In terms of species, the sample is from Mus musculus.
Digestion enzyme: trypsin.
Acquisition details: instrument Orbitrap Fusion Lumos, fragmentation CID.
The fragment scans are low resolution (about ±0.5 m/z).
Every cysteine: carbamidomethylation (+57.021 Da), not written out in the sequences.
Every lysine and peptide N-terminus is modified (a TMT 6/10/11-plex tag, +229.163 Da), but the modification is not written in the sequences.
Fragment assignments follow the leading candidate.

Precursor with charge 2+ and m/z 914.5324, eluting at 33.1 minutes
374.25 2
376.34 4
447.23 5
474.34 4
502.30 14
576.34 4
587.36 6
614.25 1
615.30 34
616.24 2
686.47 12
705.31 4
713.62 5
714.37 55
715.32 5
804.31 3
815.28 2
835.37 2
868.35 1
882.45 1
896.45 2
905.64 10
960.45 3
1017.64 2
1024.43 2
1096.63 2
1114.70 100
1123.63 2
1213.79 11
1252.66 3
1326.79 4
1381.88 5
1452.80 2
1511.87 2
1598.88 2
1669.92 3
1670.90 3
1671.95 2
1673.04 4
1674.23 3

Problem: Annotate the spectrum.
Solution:
y9	1114.70
b5	714.37
b4	615.30
b3	502.30
a5	686.47
y10	1213.79
prec-H2O^2	905.64
a4	587.36
b5 iso1	715.32
y2	447.23
b12	1381.88
y3	576.34
y1	376.34
y4	705.31
y11	1326.79
a3	474.34
b11	1252.66
y5	804.31
y7	960.45
b13	1452.80
y8	1017.64
b4 iso1	616.24
y9-H2O	1096.63
b10	1123.63
b2	374.25

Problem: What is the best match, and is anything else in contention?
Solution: SGQLVPGGVVEEAK
Confidence: confident, 99%